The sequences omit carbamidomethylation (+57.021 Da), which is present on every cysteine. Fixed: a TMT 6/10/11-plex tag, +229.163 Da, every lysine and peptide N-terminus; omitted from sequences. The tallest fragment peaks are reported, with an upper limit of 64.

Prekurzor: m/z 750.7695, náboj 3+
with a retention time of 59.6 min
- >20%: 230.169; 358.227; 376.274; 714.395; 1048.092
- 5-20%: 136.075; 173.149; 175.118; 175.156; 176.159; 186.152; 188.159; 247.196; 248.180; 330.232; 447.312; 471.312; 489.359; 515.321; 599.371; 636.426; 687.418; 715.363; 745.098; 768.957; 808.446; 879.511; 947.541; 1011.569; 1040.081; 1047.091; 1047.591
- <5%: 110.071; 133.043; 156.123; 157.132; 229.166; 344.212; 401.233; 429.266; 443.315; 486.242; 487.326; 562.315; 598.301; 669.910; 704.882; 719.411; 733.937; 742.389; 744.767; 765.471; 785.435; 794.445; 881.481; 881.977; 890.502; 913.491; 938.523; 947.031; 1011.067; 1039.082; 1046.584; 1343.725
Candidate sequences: {"QLQDAQTKNEFLK": "firm, 99%"}
PTMs: only the fixed ones; Elemental formula: C92[13C]12H171N22[15N]3O29; Monoisotopic mass: 2249.2988 Da; Explained intensity: 54%; Source protein: Kinesin-like protein KIF15 (Kif15, Q6P9L6); Position in protein: 785-797; Neutral mass: 2249.287 Da; Residues the ladder does not order: T7-K8
Peaks accounted for: 230.17 tag ion; 330.23 a1; 358.23 b1; 376.27 y1; 443.32 a2; 471.31 b2; 489.36 y2; 599.37 b3; 636.43 y3; 714.40 b4; 744.77 precursor-H2O^3+; 745.10 precursor-NH3^3+; 765.47 y4; 768.96 y9^2+; 785.44 b5; 879.51 y5; 881.48 b11^2+; 881.98 b11^2+ M+1; 890.50 y11^2+; 913.49 b6; 938.52 y12-NH3^2+

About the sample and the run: The origin of the sample is Mus musculus. Sample details: material: CD4+ T cell blasts; extract: streptavidin affinity purification; mixed: p110δ-AviTag vs control pull-down, unstimulated vs TCR-stimulated. Digested with trypsin. For these measurements the instrument was Q Exactive Plus and fragmentation was done by HCD.